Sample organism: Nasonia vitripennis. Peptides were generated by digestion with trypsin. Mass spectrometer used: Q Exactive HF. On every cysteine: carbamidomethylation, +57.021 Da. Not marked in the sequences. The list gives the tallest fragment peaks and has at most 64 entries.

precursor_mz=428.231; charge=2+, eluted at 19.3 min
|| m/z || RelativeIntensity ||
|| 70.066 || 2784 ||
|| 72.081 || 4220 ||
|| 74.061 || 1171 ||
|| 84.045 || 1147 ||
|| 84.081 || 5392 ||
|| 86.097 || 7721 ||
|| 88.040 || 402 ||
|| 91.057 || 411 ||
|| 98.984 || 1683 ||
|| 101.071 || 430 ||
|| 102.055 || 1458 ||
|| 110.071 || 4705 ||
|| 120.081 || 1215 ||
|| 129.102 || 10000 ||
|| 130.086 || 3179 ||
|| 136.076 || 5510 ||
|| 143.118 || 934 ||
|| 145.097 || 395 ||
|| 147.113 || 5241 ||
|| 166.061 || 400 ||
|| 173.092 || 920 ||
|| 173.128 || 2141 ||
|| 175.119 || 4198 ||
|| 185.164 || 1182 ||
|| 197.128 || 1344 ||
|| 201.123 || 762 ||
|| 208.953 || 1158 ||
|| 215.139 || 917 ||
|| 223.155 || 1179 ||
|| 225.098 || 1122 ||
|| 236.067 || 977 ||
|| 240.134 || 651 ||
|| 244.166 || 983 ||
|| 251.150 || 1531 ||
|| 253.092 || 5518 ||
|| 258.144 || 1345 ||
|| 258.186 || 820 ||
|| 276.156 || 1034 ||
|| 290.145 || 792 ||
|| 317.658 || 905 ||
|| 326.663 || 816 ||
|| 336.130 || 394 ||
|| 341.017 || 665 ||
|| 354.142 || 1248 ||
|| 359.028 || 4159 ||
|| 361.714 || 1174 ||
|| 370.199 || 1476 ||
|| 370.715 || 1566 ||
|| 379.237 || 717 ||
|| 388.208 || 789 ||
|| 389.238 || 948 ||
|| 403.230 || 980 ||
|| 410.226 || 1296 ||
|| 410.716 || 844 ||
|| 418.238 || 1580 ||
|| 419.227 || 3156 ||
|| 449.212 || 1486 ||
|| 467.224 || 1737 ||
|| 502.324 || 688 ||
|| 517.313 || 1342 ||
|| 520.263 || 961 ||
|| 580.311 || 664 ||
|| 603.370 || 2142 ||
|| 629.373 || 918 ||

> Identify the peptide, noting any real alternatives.
DHTLLEK, very strong, 99%

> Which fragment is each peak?
129.102 y(1)-H2O, 86.097 imm. L/I, 253.092 b(2), 84.081 imm. K-NH3, 147.113 y(1), 110.071 imm. H, 130.086 y(1)-NH3, 419.227 precursor-H2O++, 603.370 y(5), 467.224 b(4), 370.715 y(6)++, 449.212 b(4)-H2O, 102.055 imm. E, 258.144 y(2)-H2O, 354.142 b(3), 361.714 y(6)-H2O++, 74.061 imm. T, 84.045 imm. E-H2O, 225.098 a(2), 276.156 y(2), 389.238 y(3), 502.324 y(4), 580.311 b(5), 88.040 a(1), 336.130 b(3)-H2O